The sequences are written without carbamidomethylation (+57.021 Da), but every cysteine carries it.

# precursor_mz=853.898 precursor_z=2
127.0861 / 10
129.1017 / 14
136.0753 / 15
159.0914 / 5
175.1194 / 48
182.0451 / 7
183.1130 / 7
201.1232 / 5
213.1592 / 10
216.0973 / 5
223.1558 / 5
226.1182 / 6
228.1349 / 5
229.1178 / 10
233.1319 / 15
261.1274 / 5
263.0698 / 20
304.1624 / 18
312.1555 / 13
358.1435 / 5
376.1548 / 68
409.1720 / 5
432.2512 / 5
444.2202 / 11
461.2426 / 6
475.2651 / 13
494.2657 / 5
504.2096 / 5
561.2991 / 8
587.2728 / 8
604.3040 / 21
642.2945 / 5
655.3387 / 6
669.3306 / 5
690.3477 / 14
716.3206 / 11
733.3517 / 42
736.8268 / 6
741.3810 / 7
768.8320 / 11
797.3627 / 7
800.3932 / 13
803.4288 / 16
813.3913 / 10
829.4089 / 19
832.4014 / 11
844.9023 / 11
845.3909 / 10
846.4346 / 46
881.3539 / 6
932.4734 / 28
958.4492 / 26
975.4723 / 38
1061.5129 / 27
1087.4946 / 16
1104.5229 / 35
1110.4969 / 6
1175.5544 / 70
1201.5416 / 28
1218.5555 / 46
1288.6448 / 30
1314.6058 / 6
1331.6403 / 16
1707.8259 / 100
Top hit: LDM[Oxidation]LNEELEEK[Carbamyl]ER - 0.90
Elemental formula: C69H115N19O29S
Calculated monoisotopic mass: 1705.7829 Da
Backbone bonds with an ion: 12 of 12
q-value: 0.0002
Protein's organism: Enterobacter cloacae
Peaks accounted for: y1 (175.12); y2 (304.16); y3 (475.27); y4 (604.30); y5 (733.35); y6 (846.43); y7 (975.47); y8 (1104.52); y9 (1218.56); y10 (1331.64); y12^2+ (797.36); b2 (229.12); b3 (376.15); y4-17 (587.27); y5-17 (716.32); y6-17 (829.41); y7-17 (958.45); y8-17 (1087.49); y9-17 (1201.54); y10-17 (1314.61); b3-64 (312.16); b3-18 (358.14); a2 (201.12); precursor-18^2+ (844.90); precursor-17^2+ (845.39); int(LN) (228.13); int(M[Oxidation]L-28) (233.13); int(M[Oxidation]L) (261.13); int(DM[Oxidation]) (263.07)

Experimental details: The analysed material came from Enterobacter cloacae. Sample conditions: strain: ATCC 23355; material: cell lysate; extract: streptavidin enrichment of click-labelled proteins. Protease used: trypsin. MS instrument: Q Exactive Plus. These are deconvoluted peaks, so an ion of higher charge, the precursor included, can appear at its 1+ m/z.